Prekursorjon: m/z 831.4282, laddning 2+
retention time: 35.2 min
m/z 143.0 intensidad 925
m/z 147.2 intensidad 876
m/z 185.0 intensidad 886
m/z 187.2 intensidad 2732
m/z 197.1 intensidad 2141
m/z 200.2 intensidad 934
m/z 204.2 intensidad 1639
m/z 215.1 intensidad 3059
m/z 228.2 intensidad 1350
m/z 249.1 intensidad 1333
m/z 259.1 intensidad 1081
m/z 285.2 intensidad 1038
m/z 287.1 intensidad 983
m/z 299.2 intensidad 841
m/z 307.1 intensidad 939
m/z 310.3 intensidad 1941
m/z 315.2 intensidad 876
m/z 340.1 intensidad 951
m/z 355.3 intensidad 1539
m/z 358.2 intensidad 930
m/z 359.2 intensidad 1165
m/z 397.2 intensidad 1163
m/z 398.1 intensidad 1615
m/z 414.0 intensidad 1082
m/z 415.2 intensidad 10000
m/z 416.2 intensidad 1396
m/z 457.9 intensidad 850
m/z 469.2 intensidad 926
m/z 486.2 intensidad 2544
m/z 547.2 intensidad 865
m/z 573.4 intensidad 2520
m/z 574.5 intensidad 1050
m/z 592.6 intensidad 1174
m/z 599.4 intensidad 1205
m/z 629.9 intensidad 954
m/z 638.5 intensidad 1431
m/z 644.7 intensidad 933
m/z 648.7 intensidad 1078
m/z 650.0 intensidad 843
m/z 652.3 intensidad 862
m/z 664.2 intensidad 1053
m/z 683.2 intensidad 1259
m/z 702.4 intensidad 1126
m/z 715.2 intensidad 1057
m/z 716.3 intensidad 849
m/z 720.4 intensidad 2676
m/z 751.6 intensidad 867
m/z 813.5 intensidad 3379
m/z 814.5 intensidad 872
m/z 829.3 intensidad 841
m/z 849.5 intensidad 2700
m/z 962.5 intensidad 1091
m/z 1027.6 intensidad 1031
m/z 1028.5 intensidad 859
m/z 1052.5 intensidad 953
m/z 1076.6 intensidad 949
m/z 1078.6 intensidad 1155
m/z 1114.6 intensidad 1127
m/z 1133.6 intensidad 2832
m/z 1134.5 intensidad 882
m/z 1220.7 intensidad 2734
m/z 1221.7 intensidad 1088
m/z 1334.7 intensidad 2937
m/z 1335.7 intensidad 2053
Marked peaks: {"147.2": "y1", "204.2": "y2", "415.2": "y4", "486.2": "y5", "573.4": "y6", "720.4": "y7", "849.5": "y8", "962.5": "y9", "1076.6": "y10", "1133.6": "y11", "1220.7": "y12", "1334.7": "y13", "215.1": "b2", "813.5": "b8", "397.2": "y4-H2O", "469.2": "y5-NH3", "702.4": "y7-H2O", "197.1": "b2-H2O", "310.3": "b3-H2O", "187.2": "a2", "416.2": "y4 iso1", "574.5": "y6 iso1", "814.5": "b8 iso1", "1134.5": "y11 iso1", "1221.7": "y12 iso1", "1335.7": "y13 iso1"}
Top hit: ITINSGNIEFSAPNGK (confident)
Elemental formula: C72H116N20O25; Theoretical neutral mass: 1660.8420 Da; Precursor mass error: -0.1 ppm; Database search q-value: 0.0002; Protein match: Rhs element Vgr protein (Ccel_1509, B8I235); Location: 182-197; Observed mass: 1660.842 Da

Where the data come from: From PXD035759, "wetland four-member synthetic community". The sample: organism: Ruminiclostridium cellulolyticum + Desulfovibrio vulgaris + Methanospirillum hungatei + Methanosaeta concilii; strain: H10 + Hildenborough + JF-1 + GP6; material: cells (quad-culture cell pellet); medium: modified VM medium with 10 g/L cellulose. Cleavage enzyme: trypsin. Instrument: LTQ Orbitrap Elite (fragmentation by HCD). Fragments were measured at unit resolution, so match them within 0.5 m/z.